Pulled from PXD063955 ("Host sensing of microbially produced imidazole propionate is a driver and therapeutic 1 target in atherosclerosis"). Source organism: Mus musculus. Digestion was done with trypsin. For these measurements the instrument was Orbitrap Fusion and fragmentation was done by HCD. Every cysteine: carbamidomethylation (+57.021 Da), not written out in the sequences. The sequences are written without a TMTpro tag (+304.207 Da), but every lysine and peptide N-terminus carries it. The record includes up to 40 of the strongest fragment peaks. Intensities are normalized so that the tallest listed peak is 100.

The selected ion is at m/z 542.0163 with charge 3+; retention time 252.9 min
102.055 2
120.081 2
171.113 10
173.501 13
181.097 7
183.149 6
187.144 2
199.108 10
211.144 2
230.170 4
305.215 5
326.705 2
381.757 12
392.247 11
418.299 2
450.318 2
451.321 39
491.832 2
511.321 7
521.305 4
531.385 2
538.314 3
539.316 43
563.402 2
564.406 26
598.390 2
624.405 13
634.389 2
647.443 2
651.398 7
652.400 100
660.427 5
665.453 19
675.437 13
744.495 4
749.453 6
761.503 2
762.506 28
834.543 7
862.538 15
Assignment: SFLPLPTIK
Confidence in the match: 99%
Chemical formula: C66[13C]14H132N12[15N]4O18 | Mass error: +0.9 ppm | Explained intensity: 85% | Cleavages seen: 8 of 8 | Observed mass: 1623.027 Da | Termini: one end was not made by the enzyme | Residues the ladder does not order: none
What each peak is:
120.08	immonium F
171.11	int(PT-CO)
181.10	int(PT-H2O)
183.15	int(LP-CO)
199.11	int(PT)
211.14	int(LP)
305.22	whole tag
381.76	y4++
392.25	b1
451.32	y1
511.32	a2
521.31	b2-H2O
539.32	b2
564.41	y2
624.41	a3
634.39	b3-H2O
647.44	y3-H2O
652.40	b3
665.45	y3
744.50	y4-H2O
749.45	b4
762.51	y4
834.54	a5
862.54	b5